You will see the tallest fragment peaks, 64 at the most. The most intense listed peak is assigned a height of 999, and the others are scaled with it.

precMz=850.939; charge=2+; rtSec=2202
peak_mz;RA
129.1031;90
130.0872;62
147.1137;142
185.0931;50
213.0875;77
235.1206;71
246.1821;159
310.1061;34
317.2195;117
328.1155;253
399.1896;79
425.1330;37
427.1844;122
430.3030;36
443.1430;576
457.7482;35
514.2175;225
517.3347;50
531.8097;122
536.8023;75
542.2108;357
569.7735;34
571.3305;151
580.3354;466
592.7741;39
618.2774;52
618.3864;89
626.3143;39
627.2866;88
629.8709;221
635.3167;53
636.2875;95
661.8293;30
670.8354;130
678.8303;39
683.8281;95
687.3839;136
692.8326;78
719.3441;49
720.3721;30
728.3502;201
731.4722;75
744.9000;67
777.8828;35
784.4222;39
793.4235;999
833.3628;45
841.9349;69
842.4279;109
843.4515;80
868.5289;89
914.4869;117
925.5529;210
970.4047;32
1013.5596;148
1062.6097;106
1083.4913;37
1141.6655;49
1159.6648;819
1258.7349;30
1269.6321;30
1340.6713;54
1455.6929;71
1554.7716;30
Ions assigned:
793.4235 → y15(2+)
1159.6648 → y11
443.1430 → b4
580.3354 → y11(2+)
542.2108 → b5
328.1155 → b3
514.2175 → a5
629.8709 → y12(2+)
925.5529 → y9
728.3502 → b14(2+)
246.1821 → y2
571.3305 → y11-H2O(2+)
147.1137 → y1
687.3839 → y13(2+)
427.1844 → int PDDV
531.8097 → y10(2+)
317.2195 → y3
842.4279 → prec-NH3(2+)
1062.6097 → y10
683.8281 → b13-H2O(2+)
636.2875 → b12(2+)
129.1031 → y1-H2O
868.5289 → y8
618.3864 → y6
627.2866 → b12-H2O(2+)
692.8326 → b13(2+)
213.0875 → b2
731.4722 → y7
235.1206 → int PH
1455.6929 → b14
841.9349 → prec-H2O(2+)
744.9000 → y14(2+)
130.0872 → y1-NH3
517.3347 → y5
185.0931 → a2
719.3441 → b14-H2O(2+)
784.4222 → y15-H2O(2+)
592.7741 → b11(2+)
1083.4913 → b10
425.1330 → b4-H2O
430.3030 → y4
777.8828 → b15(2+)
310.1061 → b3-H2O
970.4047 → b9
1258.7349 → y12
1554.7716 → b15
ID: DPDDVPHGHITSLAVK (prob. 99%)
Modified residues: none; Share of listed intensity explained: 86%; Bonds covered: 15 of 15; Protein: N-alpha-acetyltransferase 10 (NAA10, P41227); Residues: 63-78; Order not fixed by the main ion series: none

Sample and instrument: Species of origin: Homo sapiens. Fragmentation used: HCD.